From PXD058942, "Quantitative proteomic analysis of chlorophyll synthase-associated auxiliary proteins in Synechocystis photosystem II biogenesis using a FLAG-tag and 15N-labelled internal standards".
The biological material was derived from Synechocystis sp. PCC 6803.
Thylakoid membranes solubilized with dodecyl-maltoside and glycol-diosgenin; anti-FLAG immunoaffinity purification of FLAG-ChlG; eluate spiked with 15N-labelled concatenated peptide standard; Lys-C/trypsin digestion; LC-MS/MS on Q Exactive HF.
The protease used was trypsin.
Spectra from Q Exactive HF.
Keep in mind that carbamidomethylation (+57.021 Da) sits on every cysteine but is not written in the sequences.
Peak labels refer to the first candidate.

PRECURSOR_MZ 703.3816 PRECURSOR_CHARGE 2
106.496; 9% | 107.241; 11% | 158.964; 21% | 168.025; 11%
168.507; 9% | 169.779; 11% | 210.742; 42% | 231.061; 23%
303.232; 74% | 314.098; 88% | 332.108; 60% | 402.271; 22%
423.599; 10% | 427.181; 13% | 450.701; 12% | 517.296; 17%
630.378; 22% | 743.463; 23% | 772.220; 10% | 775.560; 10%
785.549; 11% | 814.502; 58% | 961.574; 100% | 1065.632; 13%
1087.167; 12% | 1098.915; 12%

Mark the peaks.
ion	m/z
y4	402.271
y5	517.296
y6	630.378
y7	743.463
y8	814.502
y9	961.574
b2	231.061
b3	332.108
b3-H2O	314.098
b4-H2O	427.181

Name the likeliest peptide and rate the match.
1. DDTLFALIDGVVK: 99%

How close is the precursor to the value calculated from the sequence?
The computed m/z is 703.3823; the error is therefore -1.0 ppm.

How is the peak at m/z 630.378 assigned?
Ion y6 is the peak at m/z 630.378: the last 6 residues (IDGVVK), charge 1+.